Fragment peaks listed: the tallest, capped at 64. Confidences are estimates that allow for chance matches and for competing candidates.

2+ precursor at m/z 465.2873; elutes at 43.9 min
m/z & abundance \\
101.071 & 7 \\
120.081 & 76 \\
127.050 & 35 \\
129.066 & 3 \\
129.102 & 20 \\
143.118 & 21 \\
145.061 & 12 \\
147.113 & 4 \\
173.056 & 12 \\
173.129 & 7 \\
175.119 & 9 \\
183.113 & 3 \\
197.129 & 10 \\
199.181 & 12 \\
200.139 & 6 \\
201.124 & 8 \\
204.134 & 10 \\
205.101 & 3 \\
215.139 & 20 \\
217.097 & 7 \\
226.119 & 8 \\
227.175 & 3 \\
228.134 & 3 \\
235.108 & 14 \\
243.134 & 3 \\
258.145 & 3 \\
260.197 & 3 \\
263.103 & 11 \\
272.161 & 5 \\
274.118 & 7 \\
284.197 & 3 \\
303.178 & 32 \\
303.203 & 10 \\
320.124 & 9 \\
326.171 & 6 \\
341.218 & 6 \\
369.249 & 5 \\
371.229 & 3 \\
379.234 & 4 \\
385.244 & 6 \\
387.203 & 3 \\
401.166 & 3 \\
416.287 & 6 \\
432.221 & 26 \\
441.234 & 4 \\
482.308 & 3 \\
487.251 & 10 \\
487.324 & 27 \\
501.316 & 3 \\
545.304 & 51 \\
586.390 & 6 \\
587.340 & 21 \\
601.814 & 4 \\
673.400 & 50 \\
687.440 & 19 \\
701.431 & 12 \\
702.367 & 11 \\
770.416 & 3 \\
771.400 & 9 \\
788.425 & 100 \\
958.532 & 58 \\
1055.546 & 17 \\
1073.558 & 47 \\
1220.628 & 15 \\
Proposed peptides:
  EITVALVGK, 90%
Chemical formula: C42H76N10O13 | Precursor error: +0.8 ppm | Share of listed intensity explained: 14% | Protein match: CTP synthase (pyrG, A0A0B7GX09) | Location: 291-299 | Neutral mass: 928.560 Da | Stretches of unproven order: E1-I2
Assigned peaks:
y1-18	129.102
y1	147.113
y2	204.134
a2	215.139
b2	243.134
y3	303.203
b3-18	326.171
y4	416.287
y5	487.324
y6	586.390
y7	687.440
Likely co-fragmented peptide: GDFDGIDKLEQR (3+, m/z 464.90): b2 173.056, y1 175.119, y2 303.178, b3 320.124, y3 432.221, y4 545.304, y5 673.400, y6 788.425, y8 958.532, y9 1073.558, y10 1220.628

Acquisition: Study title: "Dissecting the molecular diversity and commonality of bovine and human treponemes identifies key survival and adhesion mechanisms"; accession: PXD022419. The sample: organism: Treponema phagedenis; material: cell pellet. Proteolytic enzyme: trypsin. The spectra were recorded on Q Exactive.